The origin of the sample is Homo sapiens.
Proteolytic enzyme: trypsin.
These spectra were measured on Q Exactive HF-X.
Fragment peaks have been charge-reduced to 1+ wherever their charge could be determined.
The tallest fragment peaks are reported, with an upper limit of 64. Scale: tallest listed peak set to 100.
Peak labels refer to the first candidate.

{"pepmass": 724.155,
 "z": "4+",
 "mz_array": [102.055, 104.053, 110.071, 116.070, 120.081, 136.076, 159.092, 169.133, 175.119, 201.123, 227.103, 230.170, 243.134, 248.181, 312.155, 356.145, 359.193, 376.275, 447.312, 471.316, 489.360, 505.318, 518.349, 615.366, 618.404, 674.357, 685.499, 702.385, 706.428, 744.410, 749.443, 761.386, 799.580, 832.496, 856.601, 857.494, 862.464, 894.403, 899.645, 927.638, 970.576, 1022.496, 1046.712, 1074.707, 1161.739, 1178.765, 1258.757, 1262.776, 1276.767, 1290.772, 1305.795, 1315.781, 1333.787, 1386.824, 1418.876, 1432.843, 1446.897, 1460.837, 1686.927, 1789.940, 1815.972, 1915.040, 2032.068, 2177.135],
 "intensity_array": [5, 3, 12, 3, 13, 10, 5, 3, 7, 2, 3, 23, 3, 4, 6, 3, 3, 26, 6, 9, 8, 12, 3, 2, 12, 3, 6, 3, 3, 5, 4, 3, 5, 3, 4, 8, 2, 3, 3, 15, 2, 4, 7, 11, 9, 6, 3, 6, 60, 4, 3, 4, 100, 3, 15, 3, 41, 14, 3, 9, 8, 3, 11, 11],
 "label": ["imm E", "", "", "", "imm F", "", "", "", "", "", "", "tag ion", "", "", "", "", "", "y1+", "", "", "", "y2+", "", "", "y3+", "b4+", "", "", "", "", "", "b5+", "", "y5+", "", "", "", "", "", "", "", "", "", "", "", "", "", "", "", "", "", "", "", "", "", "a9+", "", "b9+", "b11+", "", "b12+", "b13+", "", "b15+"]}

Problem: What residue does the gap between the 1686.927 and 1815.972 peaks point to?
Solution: Here the gap is 129.045, a match for glutamate (E) with its residue mass of 129.043.

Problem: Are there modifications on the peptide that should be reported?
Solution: Modified: yes (a TMT 6/10/11-plex tag on the N-terminus, a TMT 6/10/11-plex tag on K8 and a TMT 6/10/11-plex tag on K19).

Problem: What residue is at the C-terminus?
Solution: K, that is, lysine.

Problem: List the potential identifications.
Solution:
1. [TMT6plex]-LSEDSLTK[TMT6plex]QPEEVFDVLEK[TMT6plex]: firm, 99%

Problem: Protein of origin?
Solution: Serine/threonine-protein kinase 3 (STK3, Q13188), residues 14 to 32.